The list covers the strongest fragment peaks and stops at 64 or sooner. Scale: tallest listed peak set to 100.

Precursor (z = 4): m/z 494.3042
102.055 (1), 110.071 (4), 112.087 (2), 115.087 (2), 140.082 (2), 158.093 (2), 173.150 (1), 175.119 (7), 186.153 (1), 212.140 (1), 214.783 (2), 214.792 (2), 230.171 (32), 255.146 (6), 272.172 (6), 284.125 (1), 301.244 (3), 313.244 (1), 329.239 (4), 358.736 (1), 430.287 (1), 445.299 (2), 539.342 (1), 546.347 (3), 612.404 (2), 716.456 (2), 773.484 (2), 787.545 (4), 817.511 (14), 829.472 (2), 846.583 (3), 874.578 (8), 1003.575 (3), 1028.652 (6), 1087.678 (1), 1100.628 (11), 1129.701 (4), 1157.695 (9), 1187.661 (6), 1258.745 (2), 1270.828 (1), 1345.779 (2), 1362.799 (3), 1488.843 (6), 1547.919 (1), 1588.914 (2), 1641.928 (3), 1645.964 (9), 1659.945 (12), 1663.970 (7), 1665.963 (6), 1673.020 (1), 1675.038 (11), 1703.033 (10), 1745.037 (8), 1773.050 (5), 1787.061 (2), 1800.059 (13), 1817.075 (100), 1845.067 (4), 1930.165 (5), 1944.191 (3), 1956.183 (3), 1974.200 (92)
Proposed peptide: (+229.16)-VTK(+229.16)SPGETSK(+229.16)PR
ID confidence: near certain, 99%
PTMs: a TMT 6/10/11-plex tag on the N-terminus, a TMT 6/10/11-plex tag on K3 and a TMT 6/10/11-plex tag on K10
Elemental formula: C78[13C]12H155N20[15N]3O25
Calculated mass: 1973.1878 Da
Share of listed intensity explained: 56%
Source protein: NSFL1 cofactor p47 (NSFL1C, Q9UNZ2)
Location: 137-148
Measured neutral mass: 1973.188 Da
Order not fixed by the main ion series: none
What each peak is:
102.055 1 imm(E)
110.071 4 ?
112.087 2 imm(R-NH3)
115.087 2 ?
140.082 2 ?
158.093 2 y1-NH3
173.150 1 ?
175.119 7 y1
186.153 1 ?
212.140 1 ?
214.783 2 ?
214.792 2 ?
230.171 32 intact tag
255.146 6 y2-NH3
272.172 6 y2
284.125 1 int PGE
301.244 3 a1
313.244 1 ?
329.239 4 b1
358.736 1 y4²⁺
430.287 1 b2
445.299 2 ?
539.342 1 ?
546.347 3 int TK(+229.16)S
612.404 2 y3-NH3
716.456 2 ?
773.484 2 ?
787.545 4 b3
817.511 14 y5
829.472 2 ?
846.583 3 a4
874.578 8 b4
1003.575 3 y7
1028.652 6 b6
1087.678 1 ?
1100.628 11 y8
1129.701 4 a7
1157.695 9 b7
1187.661 6 y9
1258.745 2 b8
1270.828 1 ?
1345.779 2 b9
1362.799 3 ?
1488.843 6 ?
1547.919 1 ?
1588.914 2 ?
1641.928 3 ?
1645.964 9 y11
1659.945 12 ?
1663.970 7 ?
1665.963 6 ?
1673.020 1 ?
1675.038 11 a10
1703.033 10 b10
1745.037 8 ?
1773.050 5 ?
1787.061 2 ?
1800.059 13 ?
1817.075 100 ?
1845.067 4 ?
1930.165 5 ?
1944.191 3 ?
1956.183 3 ?
1974.200 92 p

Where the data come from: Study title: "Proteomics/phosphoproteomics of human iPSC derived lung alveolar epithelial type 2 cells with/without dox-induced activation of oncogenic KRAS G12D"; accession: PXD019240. The sample comes from Homo sapiens. Human iPSC-derived alveolar epithelial type 2 cells (iAEC2s) engineered with a doxycycline-inducible oncogenic KRAS G12D cassette were used to model the earliest events of lung adenocarcinoma initiation. Dox-exposed and vehicle-exposed cells were compared by TMT-labelled deep proteomics and phosphoproteomics; all eight samples were pooled in one TMT set, so every run holds both conditions. Sample conditions: strain: iPSC line with NKX2-1 GFP and SFTPC tdTomato reporters; material: iPSC-derived alveolar epithelial type 2 cells; genotype: doxycycline-inducible KRAS G12D in AAVS1; extract: whole proteome; tmt mix: doxycycline vs vehicle. The digesting enzyme was trypsin. Instrument of acquisition: Q Exactive HF-X. Fragment m/z values are singly charged equivalents where a charge could be assigned, and as recorded otherwise.